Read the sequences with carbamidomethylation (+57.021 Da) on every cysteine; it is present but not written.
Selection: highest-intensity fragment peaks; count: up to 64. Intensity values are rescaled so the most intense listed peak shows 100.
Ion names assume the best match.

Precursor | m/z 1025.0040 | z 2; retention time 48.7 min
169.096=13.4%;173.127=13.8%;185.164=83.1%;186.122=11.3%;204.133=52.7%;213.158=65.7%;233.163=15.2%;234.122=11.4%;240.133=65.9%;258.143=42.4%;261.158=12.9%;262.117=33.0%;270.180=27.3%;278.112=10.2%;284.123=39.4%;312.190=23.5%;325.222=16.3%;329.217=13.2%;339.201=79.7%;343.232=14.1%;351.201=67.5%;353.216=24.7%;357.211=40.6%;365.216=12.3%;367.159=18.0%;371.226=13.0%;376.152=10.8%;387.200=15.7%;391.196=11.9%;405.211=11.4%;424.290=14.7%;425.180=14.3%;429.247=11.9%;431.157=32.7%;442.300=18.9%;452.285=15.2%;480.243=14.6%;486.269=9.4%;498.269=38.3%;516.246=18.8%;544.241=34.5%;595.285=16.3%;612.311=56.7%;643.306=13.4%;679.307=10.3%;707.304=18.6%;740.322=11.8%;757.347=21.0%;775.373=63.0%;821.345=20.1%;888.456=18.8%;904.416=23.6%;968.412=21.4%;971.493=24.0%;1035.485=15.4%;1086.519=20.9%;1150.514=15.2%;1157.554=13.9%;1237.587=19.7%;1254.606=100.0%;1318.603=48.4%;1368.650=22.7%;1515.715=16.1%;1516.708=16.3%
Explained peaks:
y2 +GK 204.133
y3 +F 351.201
y4 +F 498.269
y5 +N 612.311
y6 +Y 775.373
y7 +L 888.456
y8 +M(+15.99) 1035.485
y9 +D 1150.514
y11 +PA 1318.603
b2 +VL 213.158
b3 +G 270.180
b4 +S 357.211
y2-18 186.122
y5-17 595.285
y8-64 971.493
y9-64 1086.519
y10-64 1157.554
y11-64 1254.606
y12-64 1368.650
y13-64 1515.715
b4-18 339.201
b5-18 452.285
a2 185.164
a4 329.217
int. PA 169.096
int. IF-28 233.163
int. FN-28 234.122
int. LGS-18 240.133
int. LGS 258.143
int. IF 261.158
int. FN 262.117
int. YN 278.112
int. PAD 284.123
int. LGSI 371.226
int. DM(+15.99)L 376.152
int. LYN 391.196
int. GSIF 405.211
int. YNF 425.180
int. PADM(+15.99) 431.157
int. PADM(+15.99)L 544.241
int. PADM(+15.99)LY 707.304
y13-64 isotope 1516.708
Top candidate: VLGSIFNPADM(+15.99)LYNFFGK (firm)
Calculated monoisotopic mass: 2048.0077 Da
Precursor mass error: -7.0 ppm
Matched intensity: 78%
Protein match: CarboxypepD_reg-like domain-containing protein (Fjoh_2401, A5FH87)
Neutral mass: 2047.993 Da

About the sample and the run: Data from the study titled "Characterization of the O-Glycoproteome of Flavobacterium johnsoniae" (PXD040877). Material from Flavobacterium johnsoniae UW101 was analysed. Recorded for this sample: strain: UW101; material: soluble fraction; extract: SDS-PAGE gel bands, trypsin digest. The sample was digested using trypsin. Instrument: Orbitrap Fusion Lumos.